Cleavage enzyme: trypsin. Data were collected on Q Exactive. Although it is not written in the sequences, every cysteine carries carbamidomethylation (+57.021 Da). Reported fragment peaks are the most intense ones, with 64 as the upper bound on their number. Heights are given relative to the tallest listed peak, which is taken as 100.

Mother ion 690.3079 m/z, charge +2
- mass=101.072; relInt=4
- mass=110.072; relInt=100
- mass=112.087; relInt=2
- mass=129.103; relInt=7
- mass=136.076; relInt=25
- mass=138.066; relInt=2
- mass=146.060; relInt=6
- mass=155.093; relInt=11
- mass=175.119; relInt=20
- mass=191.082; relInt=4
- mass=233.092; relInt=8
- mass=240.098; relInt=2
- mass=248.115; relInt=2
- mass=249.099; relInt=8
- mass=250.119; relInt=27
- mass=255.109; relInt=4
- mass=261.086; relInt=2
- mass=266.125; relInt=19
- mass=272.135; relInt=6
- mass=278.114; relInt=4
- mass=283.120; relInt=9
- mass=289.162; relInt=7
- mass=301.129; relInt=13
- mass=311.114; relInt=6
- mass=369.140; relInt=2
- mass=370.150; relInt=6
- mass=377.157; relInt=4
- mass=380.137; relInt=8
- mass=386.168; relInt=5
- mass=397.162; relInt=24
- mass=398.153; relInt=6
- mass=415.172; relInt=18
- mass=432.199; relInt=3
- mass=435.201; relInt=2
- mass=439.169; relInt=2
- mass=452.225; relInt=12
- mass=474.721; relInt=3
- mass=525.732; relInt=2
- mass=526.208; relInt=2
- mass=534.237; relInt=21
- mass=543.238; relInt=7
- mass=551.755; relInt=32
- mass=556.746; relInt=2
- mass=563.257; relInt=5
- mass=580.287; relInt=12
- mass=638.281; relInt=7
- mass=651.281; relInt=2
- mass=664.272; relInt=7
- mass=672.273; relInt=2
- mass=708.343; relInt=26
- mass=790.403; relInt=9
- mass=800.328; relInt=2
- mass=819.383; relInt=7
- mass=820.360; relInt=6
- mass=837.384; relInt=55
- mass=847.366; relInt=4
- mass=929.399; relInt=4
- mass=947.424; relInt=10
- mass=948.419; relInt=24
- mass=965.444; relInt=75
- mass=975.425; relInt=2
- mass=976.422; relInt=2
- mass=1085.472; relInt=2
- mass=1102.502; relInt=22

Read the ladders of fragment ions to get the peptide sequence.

The precursor at m/z 690.3079 with charge 2+ has a neutral mass of 1378.601 Da.

y-ion ladder, read starting at the C-terminus, from H2O plus a proton (19.018):
y1 175.119: +156.101 = R
y2 289.162: +114.043 = N
y3 452.225: +163.063 = Y
y4 580.287: +128.062 = Q
y5 708.343: +128.056 = Q
y6 837.384: +129.041 = E
y7 965.444: +128.060 = Q
y8 1102.502: +137.058 = H
Delta (MH+ - last y): 277.11 = possibly N + Y (order not shown)

b-ion series, N-terminus onward, starting at 1.007 (a proton):
b2 278.114: +277.107 = possibly N + Y (order not shown)
b3 415.172: +137.058 = H
b5 672.273: +257.101 = possibly A + W, or C(+57.02) + P, or E + Q (order not shown)
b6 800.328: +128.055 = Q

Reading, N- to C-terminus: <277.107>HQEQQYNR (unresolved stretches are given as masses).

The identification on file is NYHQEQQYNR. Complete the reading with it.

277.107 = NY (calculated 277.106)
Peptide mass: 1378.601 Da (calculated).

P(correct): 99%
Identified fragments: 175.119 y1 | 289.162 y2 | 452.225 y3 | 580.287 y4 | 708.343 y5 | 837.384 y6 | 965.444 y7 | 1102.502 y8 | 551.755 y8^2 | 278.114 b2 | 415.172 b3 | 672.273 b5 | 800.328 b6 | 272.135 y2-17 | 435.201 y3-17 | 563.257 y4-17 | 820.360 y6-17 | 948.419 y7-17 | 1085.472 y8-17 | 261.086 b2-17 | 397.162 b3-18 | 526.208 b4-17 | 250.119 a2 | 266.125 int HQ | 301.129 int YH | 386.168 int QEQ | 101.072 immonium Q | 110.072 immonium H | 112.087 immonium R-17 | 136.076 immonium Y